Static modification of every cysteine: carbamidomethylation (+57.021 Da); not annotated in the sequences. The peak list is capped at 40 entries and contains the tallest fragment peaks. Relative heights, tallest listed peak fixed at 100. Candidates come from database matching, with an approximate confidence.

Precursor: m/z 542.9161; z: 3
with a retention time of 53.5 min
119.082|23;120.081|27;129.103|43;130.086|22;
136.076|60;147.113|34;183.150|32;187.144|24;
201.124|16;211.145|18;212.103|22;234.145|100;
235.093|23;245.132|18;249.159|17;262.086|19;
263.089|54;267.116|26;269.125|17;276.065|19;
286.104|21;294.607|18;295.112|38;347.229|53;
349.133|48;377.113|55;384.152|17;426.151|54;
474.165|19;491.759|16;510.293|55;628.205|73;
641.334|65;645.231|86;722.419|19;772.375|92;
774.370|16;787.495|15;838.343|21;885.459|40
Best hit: TCDPNGPLMMYISK
How sure: near certain, 99%
Also possible: none
Calculated mass: 1625.7252 Da
Matched intensity: 84%
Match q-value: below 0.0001
Measured neutral mass: 1625.726 Da
Peaks accounted for:
y1-H2O: 129.10
y1-NH3: 130.09
immonium Y: 136.08
y1: 147.11
internal PL-CO: 183.15
internal IS: 201.12
internal PL: 211.15
internal PN: 212.10
y2: 234.15
internal MM-CO: 235.09
internal LM: 245.13
b2: 262.09
internal MM: 263.09
internal MY-CO: 267.12
internal PNG: 269.13
internal CD: 276.07
internal MY: 295.11
y3: 347.23
b3: 377.11
internal DPNG: 384.15
internal MMY: 426.15
b4: 474.17
y8²⁺: 491.76
y4: 510.29
b6-NH3: 628.21
y5: 641.33
b6: 645.23
y6: 772.38
b8-NH3: 838.34
y7: 885.46

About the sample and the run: The enzyme used for digestion was trypsin. Tandem mass spectra were obtained by HCD.